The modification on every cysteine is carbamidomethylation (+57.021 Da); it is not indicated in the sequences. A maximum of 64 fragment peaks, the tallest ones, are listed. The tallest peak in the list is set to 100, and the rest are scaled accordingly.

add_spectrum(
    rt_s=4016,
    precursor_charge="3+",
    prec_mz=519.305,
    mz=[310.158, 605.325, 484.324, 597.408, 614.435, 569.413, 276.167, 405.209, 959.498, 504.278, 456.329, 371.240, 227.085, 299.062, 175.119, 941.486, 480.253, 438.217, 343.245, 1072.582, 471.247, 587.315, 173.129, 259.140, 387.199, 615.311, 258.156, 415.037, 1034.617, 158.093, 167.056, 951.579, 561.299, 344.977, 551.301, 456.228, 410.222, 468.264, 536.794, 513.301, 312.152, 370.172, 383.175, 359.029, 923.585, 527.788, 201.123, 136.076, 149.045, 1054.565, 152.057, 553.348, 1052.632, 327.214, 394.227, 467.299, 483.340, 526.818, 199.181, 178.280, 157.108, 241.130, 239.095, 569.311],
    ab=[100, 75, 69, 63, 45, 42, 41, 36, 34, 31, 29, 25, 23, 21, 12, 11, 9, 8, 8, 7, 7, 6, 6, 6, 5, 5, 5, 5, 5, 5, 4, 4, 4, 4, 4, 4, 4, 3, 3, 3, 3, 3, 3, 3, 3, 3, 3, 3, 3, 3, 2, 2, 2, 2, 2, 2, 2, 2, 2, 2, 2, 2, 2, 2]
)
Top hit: RTLLIK(bio)TVETR
Posterior probability: 0.90
Calculated mass: 1554.8916 Da | Explained intensity: 70% | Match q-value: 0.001 | Protein match: Vimentin (Vim, P20152) | Residues: 440-450 | Species: Mus musculus | Neutral mass: 1554.893 Da
Explained peaks:
175.12  y1
276.17  y2
405.21  y3
504.28  y4
605.33  y5
959.50  y6
480.25  y6 2+
1072.58  y7
536.79  y7 2+
258.16  b2
371.24  b3
484.32  b4
597.41  b5
951.58  b6
1052.63  b7
526.82  b7 2+
157.11  y1-H2O
158.09  y1-NH3
259.14  y2-NH3
387.20  y3-H2O
587.32  y5-H2O
941.49  y6-H2O
471.25  y6-H2O 2+
1054.57  y7-H2O
527.79  y7-H2O 2+
241.13  b2-NH3
467.30  b4-NH3
1034.62  b7-H2O
343.25  a3
456.33  a4
569.41  a5
923.59  a6
513.30  p-H2O 3+
173.13  int TV-CO
201.12  int TV
438.22  int K(bio)T-H2O
456.23  int K(bio)T
468.26  int IK(bio)
551.30  int IK(bio)T-H2O
569.31  int IK(bio)T

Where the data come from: Material from Mus musculus was analysed. Nuclei isolated, lysed in urea, trypsin digested, biotinylated peptides enriched with anti-biotin antibody (BioSITe), C18 desalted; nanoLC-MS/MS on Orbitrap Fusion Lumos, 95 min gradient, HCD. enzyme=trypsin. Fragmentation | HCD.